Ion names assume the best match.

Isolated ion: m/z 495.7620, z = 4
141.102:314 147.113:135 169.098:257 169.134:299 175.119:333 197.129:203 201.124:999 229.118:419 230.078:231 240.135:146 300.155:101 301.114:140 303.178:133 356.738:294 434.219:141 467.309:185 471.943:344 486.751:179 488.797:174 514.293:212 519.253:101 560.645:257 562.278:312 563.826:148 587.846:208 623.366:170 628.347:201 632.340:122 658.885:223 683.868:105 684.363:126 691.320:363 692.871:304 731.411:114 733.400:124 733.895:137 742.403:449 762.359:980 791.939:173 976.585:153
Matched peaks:
| m/z | ion |
|---|---|
| 175.119 | y1 |
| 230.078 | b2 |
| 300.155 | int. EVA |
| 301.114 | b3 |
| 356.738 | y5++ |
| 514.293 | y8++ |
| 560.645 | y14+++ |
| 563.826 | y9++ |
| 628.347 | y10++ |
| 683.868 | y11-H2O++ |
| 692.871 | y11++ |
| 733.400 | y12-H2O++ |
| 733.895 | y12-NH3++ |
| 742.403 | y12++ |
| 791.939 | y13++ |
Candidates: {"NDAPVVEEVAEDKRPRR": "confident"}
Monoisotopic mass: 1979.0185 Da; Share of listed intensity explained: 32%

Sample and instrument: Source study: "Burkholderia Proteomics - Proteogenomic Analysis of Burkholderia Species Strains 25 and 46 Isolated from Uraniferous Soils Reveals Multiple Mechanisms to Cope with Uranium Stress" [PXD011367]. Sample organism: Burkholderia sp. H5.7(2011). Conditions of this sample: strain: SRS-46; genome: SAMN08567954; material: cells; treatment: uranyl nitrate; dose: 1000 µM uranium; time: 1 day; medium: 4 M medium with 0.04% yeast extract. The proteins were cleaved with trypsin. MS instrument: Q Exactive.